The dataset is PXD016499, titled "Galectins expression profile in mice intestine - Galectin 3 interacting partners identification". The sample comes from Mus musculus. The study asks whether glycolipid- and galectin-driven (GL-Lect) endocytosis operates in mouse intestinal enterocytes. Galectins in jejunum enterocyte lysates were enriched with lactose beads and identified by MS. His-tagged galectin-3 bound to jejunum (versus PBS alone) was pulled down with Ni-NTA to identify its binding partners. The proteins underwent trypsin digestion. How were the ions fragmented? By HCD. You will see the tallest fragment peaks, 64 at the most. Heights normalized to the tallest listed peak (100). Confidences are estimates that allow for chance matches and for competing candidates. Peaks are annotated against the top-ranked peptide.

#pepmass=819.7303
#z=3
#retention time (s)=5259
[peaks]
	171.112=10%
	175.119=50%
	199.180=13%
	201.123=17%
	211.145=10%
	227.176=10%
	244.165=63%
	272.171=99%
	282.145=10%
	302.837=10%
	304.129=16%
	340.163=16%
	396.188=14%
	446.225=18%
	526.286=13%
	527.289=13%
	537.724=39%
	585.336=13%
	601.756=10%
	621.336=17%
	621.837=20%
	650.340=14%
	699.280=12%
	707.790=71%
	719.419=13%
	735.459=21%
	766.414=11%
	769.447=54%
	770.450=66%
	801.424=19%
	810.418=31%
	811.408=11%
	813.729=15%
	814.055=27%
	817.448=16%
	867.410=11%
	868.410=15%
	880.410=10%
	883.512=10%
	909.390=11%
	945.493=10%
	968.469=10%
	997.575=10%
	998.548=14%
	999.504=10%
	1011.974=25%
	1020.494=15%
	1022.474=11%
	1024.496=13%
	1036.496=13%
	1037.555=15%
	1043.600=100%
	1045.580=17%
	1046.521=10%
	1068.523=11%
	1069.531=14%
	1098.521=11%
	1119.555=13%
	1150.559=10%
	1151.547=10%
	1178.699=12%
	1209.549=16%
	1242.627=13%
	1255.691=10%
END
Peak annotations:
y1 +R 175.12
y7 719.42
y11 1043.60
y13 +PD 1255.69
y19++ 968.47
y20++ +S 1011.97
y21++ +I 1068.52
b3-H2O 304.13
precursor-H2O+++ 813.73
precursor-NH3+++ 814.06
Peptide matches: {"ASYISSAQLDQPDPGAVAAAAIFR, carrying a potassium ion in place of a proton (+37.956 Da) at an undetermined site": 0.40}